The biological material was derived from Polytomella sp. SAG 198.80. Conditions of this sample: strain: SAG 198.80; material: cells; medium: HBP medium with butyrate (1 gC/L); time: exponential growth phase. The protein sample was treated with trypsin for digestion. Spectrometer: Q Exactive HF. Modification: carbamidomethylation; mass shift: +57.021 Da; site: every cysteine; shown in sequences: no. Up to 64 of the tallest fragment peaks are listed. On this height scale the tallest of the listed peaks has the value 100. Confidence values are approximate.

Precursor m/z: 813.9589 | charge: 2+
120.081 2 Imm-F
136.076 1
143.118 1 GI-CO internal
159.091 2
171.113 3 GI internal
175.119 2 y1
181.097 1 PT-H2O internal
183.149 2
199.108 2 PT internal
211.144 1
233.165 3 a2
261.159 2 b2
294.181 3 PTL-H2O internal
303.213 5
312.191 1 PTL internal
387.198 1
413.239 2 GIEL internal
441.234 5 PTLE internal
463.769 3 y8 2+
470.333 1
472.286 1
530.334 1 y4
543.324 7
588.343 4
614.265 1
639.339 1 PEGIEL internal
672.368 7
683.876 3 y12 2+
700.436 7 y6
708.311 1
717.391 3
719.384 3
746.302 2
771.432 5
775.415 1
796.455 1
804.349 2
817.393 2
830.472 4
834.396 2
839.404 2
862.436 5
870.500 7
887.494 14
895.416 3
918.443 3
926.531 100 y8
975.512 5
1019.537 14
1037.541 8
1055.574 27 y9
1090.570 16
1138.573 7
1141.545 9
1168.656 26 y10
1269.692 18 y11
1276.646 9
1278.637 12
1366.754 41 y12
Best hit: IFPTLEPEGIELLR, probability 99%
Theoretical neutral mass: 1625.9029 Da; Intensity explained: 59%; From protein: cyclin-dependent kinase (PPAR00522_LOCUS17380, A0A7S0YKV0); Position in protein: 260-273; Observed mass: 1625.903 Da; Order not shown by the fragments: I1-F2, P7-E8, G9-I10, E11-L13
Probable second peptide in the scan: EGVFYGQCSEICGANHSFMPIVVEAISPR, charge 4, m/z 814.38; its peaks: 472.29 [y4], 543.32 [y5], 672.37 [y6], 771.43 [y7], 870.50 [y8]